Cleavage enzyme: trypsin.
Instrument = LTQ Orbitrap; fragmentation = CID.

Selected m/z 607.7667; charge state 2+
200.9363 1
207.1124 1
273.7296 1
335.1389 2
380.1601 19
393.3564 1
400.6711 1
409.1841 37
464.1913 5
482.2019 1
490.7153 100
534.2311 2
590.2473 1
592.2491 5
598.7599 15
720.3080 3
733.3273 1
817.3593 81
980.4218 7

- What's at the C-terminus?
  The residue is arginine (R).

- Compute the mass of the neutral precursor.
  The value is 1213.519 Da, the product of (m/z − 1.00728) and 2.

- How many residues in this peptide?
  Its length is 9 residues.

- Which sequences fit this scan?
  FSYPQQC[+57.0215]ER
Confidence: 99%
Could also be: nothing close

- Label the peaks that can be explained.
  464.19: y(3) | 592.25: y(4) | 720.31: y(5) | 817.36: y(6) | 409.18: y(6)++ | 980.42: y(7) | 490.72: y(7)++ | 534.23: y(8)++ | 400.67: y(6)-NH3++ | 482.20: y(7)-NH3++ | 380.16: b(3)-H2O | 733.33: b(6)-H2O | 207.11: a(2) | 598.76: prec-H2O++

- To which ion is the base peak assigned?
  Peak at m/z 490.7153, assigned y(7)++: the last 7 residues (YPQQCER), charge 2+.

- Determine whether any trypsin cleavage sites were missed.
  No.

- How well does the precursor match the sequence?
  Error +0.2 ppm vs. calculated m/z 607.7666.